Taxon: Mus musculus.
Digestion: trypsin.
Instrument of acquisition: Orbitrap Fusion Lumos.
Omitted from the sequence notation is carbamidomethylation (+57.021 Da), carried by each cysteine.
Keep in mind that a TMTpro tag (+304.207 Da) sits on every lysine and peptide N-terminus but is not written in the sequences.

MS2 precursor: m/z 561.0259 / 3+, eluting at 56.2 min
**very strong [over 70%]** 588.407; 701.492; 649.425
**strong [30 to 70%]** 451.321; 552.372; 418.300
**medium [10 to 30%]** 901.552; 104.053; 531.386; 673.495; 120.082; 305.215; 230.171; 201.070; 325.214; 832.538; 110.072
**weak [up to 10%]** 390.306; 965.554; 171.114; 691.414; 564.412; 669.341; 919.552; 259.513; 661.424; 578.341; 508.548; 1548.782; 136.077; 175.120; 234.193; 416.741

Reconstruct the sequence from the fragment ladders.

Precursor m/z 561.0259, charge 3+, neutral mass 1680.056 Da.

Take water plus a proton (19.018) as the start and read the y series from the C-terminus:
y1 451.321: +432.303 = K(+304.21)
y2 552.372: +101.051 = T
y3 649.425: +97.053 = P
Last y -> MH+ (whole peptide): 1031.64 = residues left unassigned

b series (read from the N-terminus; start 1.007, a proton):
b1 418.300: +417.293 = L/I with the terminal +304.21
b2 531.386: +113.086 = L/I
b3 588.407: +57.021 = G
b4 701.492: +113.085 = L/I
b5 832.538: +131.046 = M
b6 919.552: +87.014 = S

b 919.552 plus y 649.425 differs from the neutral mass plus two protons by 113.09 = L/I

Peptide matched to the spectrum: LLGLMSLPTK, computed mass 1680.050 Da. These steps cannot tell L from I.

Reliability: 0.99
Identified fragments: y1 = 451.321; y2 = 552.372; y3 = 649.425; y3 2+ = 325.214; b1 = 418.300; b2 = 531.386; b3 = 588.407; b4 = 701.492; b5 = 832.538; b6 = 919.552; b6-H2O = 901.552; a1 = 390.306; a4 = 673.495; internal LG = 171.114; immonium M = 104.053; tag ion = 305.215